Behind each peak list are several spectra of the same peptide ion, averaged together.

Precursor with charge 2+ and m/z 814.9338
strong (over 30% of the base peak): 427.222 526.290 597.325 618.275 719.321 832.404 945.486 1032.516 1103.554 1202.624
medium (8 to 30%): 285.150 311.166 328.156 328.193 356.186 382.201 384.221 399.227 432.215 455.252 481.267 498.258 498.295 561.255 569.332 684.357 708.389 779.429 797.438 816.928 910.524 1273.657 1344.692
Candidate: GGVAAAVASLLTGEEGAR, confident
PTMs: none; Residues whose order the peaks leave open: G1-A4, E15-R18
Assignments: 285.150 -> b4; 328.193 -> a5; 356.186 -> b5; 399.227 -> a6; 427.222 -> b6; 432.215 -> y4; 498.295 -> a7; 526.290 -> b7; 561.255 -> y5; 569.332 -> a8; 597.325 -> b8; 618.275 -> y6; 684.357 -> b9; 719.321 -> y7; 779.429 -> b10-H2O; 797.438 -> b10; 832.404 -> y8; 910.524 -> b11; 945.486 -> y9; 1032.516 -> y10; 1103.554 -> y11; 1202.624 -> y12; 1273.657 -> y13; 1344.692 -> y14

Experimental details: The sample was taken from Zea mays. Method used for fragmentation: CID.